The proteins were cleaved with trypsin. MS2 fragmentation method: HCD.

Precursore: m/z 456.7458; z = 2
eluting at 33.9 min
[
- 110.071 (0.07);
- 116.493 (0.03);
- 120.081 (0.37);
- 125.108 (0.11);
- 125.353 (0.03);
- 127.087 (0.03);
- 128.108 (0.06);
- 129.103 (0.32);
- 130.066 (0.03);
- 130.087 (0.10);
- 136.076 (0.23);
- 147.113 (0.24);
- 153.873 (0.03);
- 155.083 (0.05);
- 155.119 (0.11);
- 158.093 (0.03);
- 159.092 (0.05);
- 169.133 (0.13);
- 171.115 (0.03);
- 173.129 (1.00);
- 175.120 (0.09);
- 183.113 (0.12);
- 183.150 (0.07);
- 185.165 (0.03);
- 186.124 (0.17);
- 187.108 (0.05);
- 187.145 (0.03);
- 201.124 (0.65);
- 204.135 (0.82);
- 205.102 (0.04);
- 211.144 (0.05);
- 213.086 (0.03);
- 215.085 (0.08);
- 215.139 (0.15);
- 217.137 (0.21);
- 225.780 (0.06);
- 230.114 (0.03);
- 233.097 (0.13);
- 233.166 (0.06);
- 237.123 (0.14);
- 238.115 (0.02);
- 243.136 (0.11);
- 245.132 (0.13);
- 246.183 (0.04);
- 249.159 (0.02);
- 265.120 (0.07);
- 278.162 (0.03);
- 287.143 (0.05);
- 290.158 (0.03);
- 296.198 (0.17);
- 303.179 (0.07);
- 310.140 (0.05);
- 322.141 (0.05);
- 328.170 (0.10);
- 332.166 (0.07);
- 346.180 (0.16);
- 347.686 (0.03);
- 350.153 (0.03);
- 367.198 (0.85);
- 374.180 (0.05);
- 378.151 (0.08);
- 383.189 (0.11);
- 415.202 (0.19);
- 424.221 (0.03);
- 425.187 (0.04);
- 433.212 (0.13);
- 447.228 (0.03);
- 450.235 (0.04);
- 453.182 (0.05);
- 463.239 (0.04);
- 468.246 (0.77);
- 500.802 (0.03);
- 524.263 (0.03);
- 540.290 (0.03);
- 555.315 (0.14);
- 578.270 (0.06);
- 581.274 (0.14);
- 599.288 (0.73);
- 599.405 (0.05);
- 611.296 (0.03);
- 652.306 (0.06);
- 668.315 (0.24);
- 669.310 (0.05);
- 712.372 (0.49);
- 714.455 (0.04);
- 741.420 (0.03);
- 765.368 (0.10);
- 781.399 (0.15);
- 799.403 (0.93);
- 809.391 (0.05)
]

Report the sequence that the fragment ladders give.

Precursor at m/z 456.7458 and 2+, hence neutral mass 911.477 Da.

y series (read from the C-terminus; start 19.018, water plus a proton):
y1 147.113: +128.095 = K
y2 204.135: +57.022 = G
y3 367.198: +163.063 = Y
y4 468.246: +101.048 = T
y5 599.288: +131.042 = M
y6 712.372: +113.084 = L/I
y7 799.403: +87.031 = S
End of the y ladder to MH+: 113.08 = L/I

For the matched peptide, LSLMTYGK, the calculated mass is 911.479 Da. The ladders do not distinguish L from I.

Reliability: 99%
What each peak is: 173.129 = a2 | 799.403 = y7 | 367.198 = y3 | 204.135 = y2 | 468.246 = y4 | 599.288 = y5 | 201.124 = b2 | 712.372 = y6 | 129.103 = y1-H2O | 147.113 = y1 | 136.076 = immonium Y | 217.137 = internal-LM-CO | 186.124 = y2-H2O | 296.198 = b3-H2O | 346.180 = internal-LMT | 781.399 = y7-H2O | 581.274 = y5-H2O | 237.123 = internal-TY-CO | 245.132 = internal-LM | 233.097 = internal-MT | 433.212 = internal-SLMT | 183.113 = b2-H2O | 130.087 = y1-NH3 | 328.170 = internal-LMT-H2O | 215.085 = internal-MT-H2O | 265.120 = internal-TY | 332.166 = internal-SLM | 322.141 = internal-TYG | 453.182 = internal-MTYG | 187.108 = y2-NH3 | 450.235 = y4-H2O | 205.102 = internal-MT-CO | 347.686 = y6-H2O 2+